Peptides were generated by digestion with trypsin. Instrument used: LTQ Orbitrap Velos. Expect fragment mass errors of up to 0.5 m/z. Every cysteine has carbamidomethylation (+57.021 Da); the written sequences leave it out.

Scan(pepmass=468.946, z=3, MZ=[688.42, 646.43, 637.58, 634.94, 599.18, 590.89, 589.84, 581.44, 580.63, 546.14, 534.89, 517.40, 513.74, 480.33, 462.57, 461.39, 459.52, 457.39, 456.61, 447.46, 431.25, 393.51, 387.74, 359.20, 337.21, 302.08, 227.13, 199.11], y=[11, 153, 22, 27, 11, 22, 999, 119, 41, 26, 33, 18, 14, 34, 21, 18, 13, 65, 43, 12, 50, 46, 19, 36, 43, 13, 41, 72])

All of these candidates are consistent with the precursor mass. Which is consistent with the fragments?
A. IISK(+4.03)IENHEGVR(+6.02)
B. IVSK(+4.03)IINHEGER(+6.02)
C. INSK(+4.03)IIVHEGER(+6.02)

Option A: IISK(+4.03)IENHEGVR(+6.02). In terms of matched b and y ions, the counts are 10 for A, 1 for B and 5 for C.

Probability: 99%
Peaks accounted for:
mz,ion
199.11,a(2)
227.13,b(2)
337.21,y(3)
359.20,y(6)^2+
480.33,y(8)^2+
534.89,b(9)^2+
589.84,y(10)^2+
646.43,y(11)^2+
688.42,b(6)